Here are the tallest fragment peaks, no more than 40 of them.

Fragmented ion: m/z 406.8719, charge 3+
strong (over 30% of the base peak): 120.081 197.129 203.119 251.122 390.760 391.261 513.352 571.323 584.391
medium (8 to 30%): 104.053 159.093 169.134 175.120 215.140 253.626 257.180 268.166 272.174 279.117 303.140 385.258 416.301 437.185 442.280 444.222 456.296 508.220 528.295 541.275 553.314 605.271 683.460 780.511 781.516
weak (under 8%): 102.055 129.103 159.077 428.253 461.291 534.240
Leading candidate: KALDWPGM[Oxidation]ER (fairly high)
Modified residues: oxidation on M8 | Molecular formula: C53H83N15O16S | Backbone bonds with an ion: 4 of 9 | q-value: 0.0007 | Source protein: Phosphomethylpyrimidine synthase (thiC, Q72C73) | Residues: 379-388 | Order taken from the database: K1-D4, G7-E9
Annotation: 102.06 -> imm(E), 104.05 -> imm(M), 159.09 -> imm(W), 175.12 -> y1, 303.14 -> y5 2+, 428.25 -> b4, 444.22 -> y4-CH4SO, 508.22 -> y4, 541.28 -> y5-CH4SO, 605.27 -> y5
Another precursor seems to contribute: FMGTPVAPIRK/3 at m/z 406.24, with 279.12 -> b2, 416.30 -> y3, 437.19 -> b4, 513.35 -> y4, 534.24 -> b5, 584.39 -> y5, 683.46 -> y6, 780.51 -> y7

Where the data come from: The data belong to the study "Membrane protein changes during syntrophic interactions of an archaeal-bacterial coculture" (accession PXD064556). Species listed for the study: Nitratidesulfovibrio vulgaris str. Hildenborough and Methanococcus maripaludis S2. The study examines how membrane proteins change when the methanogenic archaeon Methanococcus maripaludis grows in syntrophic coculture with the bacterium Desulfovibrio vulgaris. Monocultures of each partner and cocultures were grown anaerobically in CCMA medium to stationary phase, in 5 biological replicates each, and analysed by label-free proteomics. Recorded for this sample: material: whole cells; medium: CCMA medium, anaerobic, 37 °C; time: stationary phase. The sample was digested using trypsin. Data were collected with HCD fragmentation on Orbitrap Exploris 480.